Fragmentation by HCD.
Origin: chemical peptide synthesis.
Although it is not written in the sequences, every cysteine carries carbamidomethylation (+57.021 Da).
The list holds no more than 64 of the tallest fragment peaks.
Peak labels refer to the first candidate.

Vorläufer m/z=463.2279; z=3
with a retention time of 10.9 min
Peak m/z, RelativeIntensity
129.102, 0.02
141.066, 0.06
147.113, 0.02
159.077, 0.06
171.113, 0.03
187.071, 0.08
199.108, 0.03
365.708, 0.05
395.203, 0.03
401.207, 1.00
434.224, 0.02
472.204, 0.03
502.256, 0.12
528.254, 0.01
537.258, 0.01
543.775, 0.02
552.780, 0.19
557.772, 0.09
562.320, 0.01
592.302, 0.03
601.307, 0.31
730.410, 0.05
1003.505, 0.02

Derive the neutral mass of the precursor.
1386.662 Da. Working: subtract the proton mass 1.00728 from the m/z, then multiply by 3.

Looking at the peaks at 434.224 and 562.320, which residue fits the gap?
The gap amounts to 128.096; the matching residue is lysine (K) at residue mass 128.095.

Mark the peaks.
[(401.207, "y12 3+"), (601.307, "y12 2+"), (552.780, "y11 2+"), (502.256, "y10 2+"), (187.071, "b2"), (159.077, "a2"), (365.708, "y7 2+"), (730.410, "y7"), (472.204, "int. PTGSE"), (592.302, "y12-H2O 2+"), (199.108, "int. PT"), (171.113, "int. PT-CO"), (543.775, "y11-H2O 2+"), (434.224, "y4"), (1003.505, "y10"), (129.102, "y1-H2O"), (147.113, "y1"), (562.320, "y5")]

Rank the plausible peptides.
1. ADPTGSEPAKASEK (99%)